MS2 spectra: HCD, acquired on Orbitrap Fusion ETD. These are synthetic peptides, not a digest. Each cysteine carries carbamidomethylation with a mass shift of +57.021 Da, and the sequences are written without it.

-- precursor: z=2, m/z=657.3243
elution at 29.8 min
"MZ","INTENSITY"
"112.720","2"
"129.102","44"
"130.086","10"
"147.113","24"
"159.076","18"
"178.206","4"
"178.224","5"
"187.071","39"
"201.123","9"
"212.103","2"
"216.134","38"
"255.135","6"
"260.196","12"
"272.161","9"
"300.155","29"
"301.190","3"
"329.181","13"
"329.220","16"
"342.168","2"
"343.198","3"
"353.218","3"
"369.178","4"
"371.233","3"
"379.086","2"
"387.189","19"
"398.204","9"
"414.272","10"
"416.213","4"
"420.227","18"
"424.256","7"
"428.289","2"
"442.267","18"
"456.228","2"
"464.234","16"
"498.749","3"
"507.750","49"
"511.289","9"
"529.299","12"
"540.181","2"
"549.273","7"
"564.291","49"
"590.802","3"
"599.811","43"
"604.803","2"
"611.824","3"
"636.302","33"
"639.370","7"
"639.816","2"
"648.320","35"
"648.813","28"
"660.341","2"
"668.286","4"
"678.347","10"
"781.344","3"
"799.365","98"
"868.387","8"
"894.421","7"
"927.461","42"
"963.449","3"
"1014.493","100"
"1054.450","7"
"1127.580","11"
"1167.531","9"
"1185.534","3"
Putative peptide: DALSKYSECLK (confident, 99%)
Elemental formula: C56H92N14O20S; Bonds covered: 10 of 10; Precursor neutral mass: 1312.634 Da
Matched peaks: y1 at 147.113, y2 at 260.196, y3 at 420.227, y4 at 549.273, y5 at 636.302, y6 at 799.365, y7 at 927.461, y7 2+ at 464.234, y8 at 1014.493, y8 2+ at 507.750, y9 at 1127.580, y9 2+ at 564.291, y10 2+ at 599.811, b2 at 187.071, b3 at 300.155, b4 at 387.189, b6 at 678.347, b8 at 894.421, b9 at 1054.450, b10 at 1167.531, y1-H2O at 129.102, y1-NH3 at 130.086, y8-H2O 2+ at 498.749, y10-H2O 2+ at 590.802, b4-H2O at 369.178, b6-H2O at 660.341, a2 at 159.076, a3 at 272.161, p-H2O 2+ at 648.320, p-NH3 2+ at 648.813, int LS at 201.123, int SK at 216.134, int LSK at 329.220